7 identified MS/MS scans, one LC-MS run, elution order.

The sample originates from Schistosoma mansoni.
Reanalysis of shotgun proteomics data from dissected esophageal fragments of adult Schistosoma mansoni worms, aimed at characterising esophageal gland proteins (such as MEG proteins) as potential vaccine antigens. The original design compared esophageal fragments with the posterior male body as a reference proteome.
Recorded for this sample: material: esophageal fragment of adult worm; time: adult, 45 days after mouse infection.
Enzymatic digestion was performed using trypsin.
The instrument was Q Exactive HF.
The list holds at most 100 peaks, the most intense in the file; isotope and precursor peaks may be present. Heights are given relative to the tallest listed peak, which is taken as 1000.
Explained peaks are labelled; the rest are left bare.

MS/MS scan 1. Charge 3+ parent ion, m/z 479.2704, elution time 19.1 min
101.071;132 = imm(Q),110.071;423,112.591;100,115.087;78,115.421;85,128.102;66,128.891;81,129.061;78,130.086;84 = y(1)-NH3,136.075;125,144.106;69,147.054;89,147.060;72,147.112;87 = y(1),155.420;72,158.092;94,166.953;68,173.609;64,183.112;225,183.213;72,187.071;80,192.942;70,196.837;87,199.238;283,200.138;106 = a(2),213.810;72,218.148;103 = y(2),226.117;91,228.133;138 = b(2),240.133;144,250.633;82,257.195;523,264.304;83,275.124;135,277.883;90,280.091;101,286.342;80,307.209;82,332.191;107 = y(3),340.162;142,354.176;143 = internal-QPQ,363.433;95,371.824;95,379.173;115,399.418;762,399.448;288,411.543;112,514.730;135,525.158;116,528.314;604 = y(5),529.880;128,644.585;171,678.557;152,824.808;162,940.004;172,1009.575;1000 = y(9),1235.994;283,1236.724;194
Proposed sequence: LNAQPQQKPVNAK
How sure: very strong, 99%
Could also be: nothing close
Formula: C62H106N20O19
Precursor error: -3.4 ppm
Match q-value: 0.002
Taxon: Schistosoma mansoni
Precursor neutral mass: 1434.789 Da

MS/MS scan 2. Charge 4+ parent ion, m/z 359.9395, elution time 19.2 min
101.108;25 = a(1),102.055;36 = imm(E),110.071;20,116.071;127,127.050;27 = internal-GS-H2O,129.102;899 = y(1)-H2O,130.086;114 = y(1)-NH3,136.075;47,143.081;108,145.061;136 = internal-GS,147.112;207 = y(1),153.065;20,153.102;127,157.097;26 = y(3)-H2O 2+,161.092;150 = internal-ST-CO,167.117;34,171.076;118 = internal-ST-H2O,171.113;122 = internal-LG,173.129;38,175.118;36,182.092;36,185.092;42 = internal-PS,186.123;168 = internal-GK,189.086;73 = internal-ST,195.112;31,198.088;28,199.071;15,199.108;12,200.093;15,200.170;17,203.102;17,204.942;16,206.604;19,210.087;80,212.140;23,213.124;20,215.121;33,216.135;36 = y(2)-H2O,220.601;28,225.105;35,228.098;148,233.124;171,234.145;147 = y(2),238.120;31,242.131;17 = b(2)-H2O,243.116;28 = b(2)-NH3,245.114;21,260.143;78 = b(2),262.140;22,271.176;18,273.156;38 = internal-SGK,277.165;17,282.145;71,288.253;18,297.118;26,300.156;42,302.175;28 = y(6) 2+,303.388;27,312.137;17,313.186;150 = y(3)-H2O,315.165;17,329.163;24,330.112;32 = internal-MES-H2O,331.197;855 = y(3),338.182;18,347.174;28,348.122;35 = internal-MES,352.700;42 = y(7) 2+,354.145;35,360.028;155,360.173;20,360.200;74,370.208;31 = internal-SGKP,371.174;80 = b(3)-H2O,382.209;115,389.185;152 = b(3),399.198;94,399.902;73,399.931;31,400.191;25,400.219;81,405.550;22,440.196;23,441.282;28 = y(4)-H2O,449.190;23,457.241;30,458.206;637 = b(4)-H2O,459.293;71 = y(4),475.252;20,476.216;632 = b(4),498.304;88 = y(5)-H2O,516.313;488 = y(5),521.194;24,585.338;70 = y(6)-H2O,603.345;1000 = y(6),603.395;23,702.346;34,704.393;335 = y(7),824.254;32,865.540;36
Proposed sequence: KMESLGSTSGKPSK
How sure: very strong, 99%
Could also be: nothing close
Formula: C59H105N17O22S
Precursor error: -3.6 ppm
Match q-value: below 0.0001
Taxon: Schistosoma mansoni
Precursor neutral mass: 1435.729 Da

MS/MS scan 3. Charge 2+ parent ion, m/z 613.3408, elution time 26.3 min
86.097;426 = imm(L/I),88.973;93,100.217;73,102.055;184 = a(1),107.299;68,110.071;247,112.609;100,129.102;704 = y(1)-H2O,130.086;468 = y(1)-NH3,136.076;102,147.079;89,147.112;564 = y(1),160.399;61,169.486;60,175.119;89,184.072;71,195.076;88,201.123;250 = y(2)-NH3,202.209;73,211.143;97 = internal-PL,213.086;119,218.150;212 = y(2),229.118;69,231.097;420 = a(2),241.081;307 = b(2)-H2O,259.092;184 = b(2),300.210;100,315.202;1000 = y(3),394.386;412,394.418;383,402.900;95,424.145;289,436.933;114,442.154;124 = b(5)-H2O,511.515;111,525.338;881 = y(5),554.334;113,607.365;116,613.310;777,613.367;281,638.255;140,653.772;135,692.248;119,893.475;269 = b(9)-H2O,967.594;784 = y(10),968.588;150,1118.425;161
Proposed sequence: EEGGSLKPLPAK
How sure: strong, 90%
Could also be: nothing close
Formula: C54H92N14O18
Precursor error: -3.6 ppm
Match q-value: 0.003
Taxon: Schistosoma mansoni
Precursor neutral mass: 1224.667 Da

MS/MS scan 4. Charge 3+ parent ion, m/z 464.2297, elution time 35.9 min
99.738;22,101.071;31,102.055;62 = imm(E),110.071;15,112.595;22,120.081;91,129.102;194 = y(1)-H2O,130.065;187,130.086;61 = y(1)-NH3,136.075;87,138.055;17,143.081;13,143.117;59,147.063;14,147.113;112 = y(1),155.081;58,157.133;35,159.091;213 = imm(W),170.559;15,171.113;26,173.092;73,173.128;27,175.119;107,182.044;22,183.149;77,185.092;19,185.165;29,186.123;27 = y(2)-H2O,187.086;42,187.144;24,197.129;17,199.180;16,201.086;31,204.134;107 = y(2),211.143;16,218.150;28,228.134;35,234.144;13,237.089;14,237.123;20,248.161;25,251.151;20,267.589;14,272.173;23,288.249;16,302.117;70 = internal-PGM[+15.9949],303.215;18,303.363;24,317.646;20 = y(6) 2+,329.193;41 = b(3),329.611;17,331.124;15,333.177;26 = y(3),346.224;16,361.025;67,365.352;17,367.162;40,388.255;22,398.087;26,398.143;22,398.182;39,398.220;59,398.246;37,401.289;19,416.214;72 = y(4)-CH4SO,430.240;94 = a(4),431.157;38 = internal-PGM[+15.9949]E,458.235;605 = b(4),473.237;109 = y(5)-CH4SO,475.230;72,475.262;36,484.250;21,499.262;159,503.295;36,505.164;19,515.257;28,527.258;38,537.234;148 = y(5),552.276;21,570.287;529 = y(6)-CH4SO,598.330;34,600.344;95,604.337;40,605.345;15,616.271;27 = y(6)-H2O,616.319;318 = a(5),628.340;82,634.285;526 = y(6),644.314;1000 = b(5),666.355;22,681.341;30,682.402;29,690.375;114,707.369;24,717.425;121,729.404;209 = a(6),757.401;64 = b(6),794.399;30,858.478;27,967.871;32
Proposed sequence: RATEWLPGM[+15.9949]EGK
How sure: very strong, 99%
Could also be: nothing close
Formula: C60H95N17O19S
Precursor error: -2.7 ppm
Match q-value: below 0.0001
Precursor neutral mass: 1389.667 Da

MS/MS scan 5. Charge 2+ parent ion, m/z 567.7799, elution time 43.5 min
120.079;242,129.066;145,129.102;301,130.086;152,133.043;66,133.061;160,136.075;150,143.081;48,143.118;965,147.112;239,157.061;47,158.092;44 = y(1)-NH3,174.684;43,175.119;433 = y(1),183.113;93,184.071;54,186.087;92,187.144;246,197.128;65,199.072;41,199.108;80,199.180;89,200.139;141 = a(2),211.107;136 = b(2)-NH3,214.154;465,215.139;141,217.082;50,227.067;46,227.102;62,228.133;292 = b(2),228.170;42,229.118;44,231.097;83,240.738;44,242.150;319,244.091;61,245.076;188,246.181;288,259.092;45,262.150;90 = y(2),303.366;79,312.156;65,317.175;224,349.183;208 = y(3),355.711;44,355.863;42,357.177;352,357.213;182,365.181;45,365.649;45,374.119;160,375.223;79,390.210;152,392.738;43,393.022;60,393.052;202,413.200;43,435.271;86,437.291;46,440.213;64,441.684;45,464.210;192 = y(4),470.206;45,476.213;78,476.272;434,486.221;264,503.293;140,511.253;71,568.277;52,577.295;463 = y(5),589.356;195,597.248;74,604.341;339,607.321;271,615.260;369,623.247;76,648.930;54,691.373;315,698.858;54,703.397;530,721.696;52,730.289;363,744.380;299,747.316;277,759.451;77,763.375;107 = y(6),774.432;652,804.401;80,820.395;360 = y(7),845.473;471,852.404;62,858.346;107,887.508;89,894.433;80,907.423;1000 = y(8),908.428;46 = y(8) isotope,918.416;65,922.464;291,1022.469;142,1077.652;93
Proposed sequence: LNSGWLDSSR
How sure: very strong, 99%
Could also be: nothing close
Formula: C48H75N15O17
Precursor error: -1.1 ppm
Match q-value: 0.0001
Taxon: Schistosoma mansoni
Precursor neutral mass: 1133.545 Da

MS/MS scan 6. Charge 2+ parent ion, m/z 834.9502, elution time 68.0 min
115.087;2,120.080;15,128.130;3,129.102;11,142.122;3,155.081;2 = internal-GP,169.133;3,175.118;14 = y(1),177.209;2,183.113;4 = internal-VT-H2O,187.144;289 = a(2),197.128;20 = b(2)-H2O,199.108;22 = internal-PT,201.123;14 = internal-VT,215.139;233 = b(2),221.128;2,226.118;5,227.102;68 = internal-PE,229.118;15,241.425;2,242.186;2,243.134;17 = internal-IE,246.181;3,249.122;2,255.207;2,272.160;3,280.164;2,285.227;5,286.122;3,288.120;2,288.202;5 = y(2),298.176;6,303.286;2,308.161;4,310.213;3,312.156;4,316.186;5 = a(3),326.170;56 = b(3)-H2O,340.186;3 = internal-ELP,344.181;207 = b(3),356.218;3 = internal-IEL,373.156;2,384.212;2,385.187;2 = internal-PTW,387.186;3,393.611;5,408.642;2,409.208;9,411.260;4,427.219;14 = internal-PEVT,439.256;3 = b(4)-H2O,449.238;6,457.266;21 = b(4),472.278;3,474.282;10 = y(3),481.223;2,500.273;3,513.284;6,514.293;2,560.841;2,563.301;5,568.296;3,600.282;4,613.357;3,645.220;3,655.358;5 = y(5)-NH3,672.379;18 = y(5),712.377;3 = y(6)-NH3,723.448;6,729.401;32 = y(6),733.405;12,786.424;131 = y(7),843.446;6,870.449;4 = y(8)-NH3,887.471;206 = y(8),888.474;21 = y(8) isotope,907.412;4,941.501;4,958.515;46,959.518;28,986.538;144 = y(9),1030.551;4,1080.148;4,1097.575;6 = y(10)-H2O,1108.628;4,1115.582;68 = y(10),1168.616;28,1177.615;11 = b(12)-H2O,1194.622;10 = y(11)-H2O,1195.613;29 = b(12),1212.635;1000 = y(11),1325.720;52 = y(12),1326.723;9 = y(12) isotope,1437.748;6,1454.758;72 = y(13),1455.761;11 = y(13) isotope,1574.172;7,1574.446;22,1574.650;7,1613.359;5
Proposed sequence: TIELPEVTGGPTWIR
How sure: very strong, 99%
Could also be: nothing close
Formula: C76H121N19O23
Precursor error: -1.5 ppm
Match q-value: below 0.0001
Precursor neutral mass: 1667.886 Da
Looks chimeric with: VETGIIKPGMVVTFAPQGLSTEVK [z=3] - b(2) 229.12, y(2) 246.18, b(4) 387.19, b(5) 500.27, y(5) 563.30, b(6) 613.36, y(7) 733.41, y(9) 958.52

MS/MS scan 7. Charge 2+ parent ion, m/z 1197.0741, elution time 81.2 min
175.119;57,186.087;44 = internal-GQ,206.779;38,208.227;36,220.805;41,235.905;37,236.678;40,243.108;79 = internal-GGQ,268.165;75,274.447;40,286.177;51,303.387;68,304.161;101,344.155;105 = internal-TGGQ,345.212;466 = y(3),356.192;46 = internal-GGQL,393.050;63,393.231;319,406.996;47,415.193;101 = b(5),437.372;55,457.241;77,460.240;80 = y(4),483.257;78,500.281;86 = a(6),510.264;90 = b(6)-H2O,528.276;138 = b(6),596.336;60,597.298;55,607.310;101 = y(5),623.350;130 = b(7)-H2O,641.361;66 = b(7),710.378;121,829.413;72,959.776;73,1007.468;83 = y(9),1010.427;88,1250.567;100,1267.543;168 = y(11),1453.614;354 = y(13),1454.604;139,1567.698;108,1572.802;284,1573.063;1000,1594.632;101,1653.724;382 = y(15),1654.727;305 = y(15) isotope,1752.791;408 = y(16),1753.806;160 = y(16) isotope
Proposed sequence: ATGGQLIVSLADMEGDEVFDPTK
How sure: strong, 90%
Could also be: nothing close
Formula: C103H165N25O38S
Precursor error: -5.5 ppm
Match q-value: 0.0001
Precursor neutral mass: 2392.134 Da